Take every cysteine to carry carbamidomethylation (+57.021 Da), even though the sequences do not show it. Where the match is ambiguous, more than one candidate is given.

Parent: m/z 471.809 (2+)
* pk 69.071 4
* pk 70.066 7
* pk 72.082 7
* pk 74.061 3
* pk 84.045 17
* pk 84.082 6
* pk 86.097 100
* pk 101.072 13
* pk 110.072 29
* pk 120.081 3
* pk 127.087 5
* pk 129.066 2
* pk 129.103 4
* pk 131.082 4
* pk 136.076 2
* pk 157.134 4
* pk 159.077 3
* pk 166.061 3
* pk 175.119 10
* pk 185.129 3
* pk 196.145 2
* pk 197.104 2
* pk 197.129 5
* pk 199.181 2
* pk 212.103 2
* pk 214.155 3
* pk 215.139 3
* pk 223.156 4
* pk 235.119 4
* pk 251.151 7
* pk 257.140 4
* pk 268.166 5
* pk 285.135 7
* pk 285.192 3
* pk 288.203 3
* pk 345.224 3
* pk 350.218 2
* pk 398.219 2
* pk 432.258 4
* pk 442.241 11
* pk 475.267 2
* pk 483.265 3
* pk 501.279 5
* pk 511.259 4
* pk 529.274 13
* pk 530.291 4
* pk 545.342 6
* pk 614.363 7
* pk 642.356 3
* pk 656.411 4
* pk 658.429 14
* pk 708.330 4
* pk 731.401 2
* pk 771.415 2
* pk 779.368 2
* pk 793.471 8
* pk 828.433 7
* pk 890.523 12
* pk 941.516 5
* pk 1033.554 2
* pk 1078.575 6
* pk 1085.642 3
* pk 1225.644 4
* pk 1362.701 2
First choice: LK[Carbamyl]LLSVAR
Assignment confidence: tentative
Close rivals: [Carbamyl]-LKLLSVAR - doubtful
Marked peaks for the first candidate:
y1 +R	175.119
y3 +VA	345.224
y4 +S	432.258
y5 +L	545.342
y6 +L	658.429
b2 +LK[Carbamyl]	285.192
b2-NH3	268.166
immonium V	72.082
immonium L/I	86.097

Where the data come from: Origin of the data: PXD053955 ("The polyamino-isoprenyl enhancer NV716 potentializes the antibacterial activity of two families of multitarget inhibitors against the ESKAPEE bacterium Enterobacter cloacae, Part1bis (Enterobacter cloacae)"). The sample derives from Enterobacter cloacae. The sample: strain: ATCC 23355; material: cell lysate; extract: streptavidin enrichment of click-labelled proteins. For digestion, trypsin was used. Instrument | Q Exactive Plus. Note that fragments of known charge are reported as if singly charged.